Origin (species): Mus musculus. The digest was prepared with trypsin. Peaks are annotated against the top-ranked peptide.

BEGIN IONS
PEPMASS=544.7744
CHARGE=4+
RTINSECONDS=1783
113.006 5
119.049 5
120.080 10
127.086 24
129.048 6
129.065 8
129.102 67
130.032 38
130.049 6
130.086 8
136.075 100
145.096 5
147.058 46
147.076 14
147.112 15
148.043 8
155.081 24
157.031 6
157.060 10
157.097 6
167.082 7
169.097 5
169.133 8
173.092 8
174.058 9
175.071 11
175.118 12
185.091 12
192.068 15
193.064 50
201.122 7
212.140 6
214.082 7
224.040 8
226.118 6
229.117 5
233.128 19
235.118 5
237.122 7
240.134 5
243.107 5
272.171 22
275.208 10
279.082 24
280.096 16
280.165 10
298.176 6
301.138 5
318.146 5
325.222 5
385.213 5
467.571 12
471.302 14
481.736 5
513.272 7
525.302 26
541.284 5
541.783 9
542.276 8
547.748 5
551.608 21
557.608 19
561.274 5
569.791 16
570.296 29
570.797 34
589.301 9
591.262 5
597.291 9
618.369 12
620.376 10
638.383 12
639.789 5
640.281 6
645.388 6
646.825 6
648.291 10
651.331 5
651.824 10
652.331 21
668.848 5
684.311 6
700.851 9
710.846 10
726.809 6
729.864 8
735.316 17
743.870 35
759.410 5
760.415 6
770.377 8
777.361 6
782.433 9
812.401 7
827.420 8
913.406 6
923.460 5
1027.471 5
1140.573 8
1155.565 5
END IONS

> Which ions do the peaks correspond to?
193.064 -> y1, 743.870 -> b13++, 233.128 -> b4-NH3++, 557.608 -> b15+++, 280.096 -> y2, 597.291 -> b5, 827.420 -> y7, 201.122 -> a2, 812.401 -> b7, 229.117 -> b2, 385.213 -> b3, 1027.471 -> b9, 1155.565 -> b10

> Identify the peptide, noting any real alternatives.
VERPDSQTNKPPHPSLLSC[Propionamide]
How sure: 99%

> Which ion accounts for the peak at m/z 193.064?
That peak, m/z 193.064, is y1: the last residue (C), charge 1+.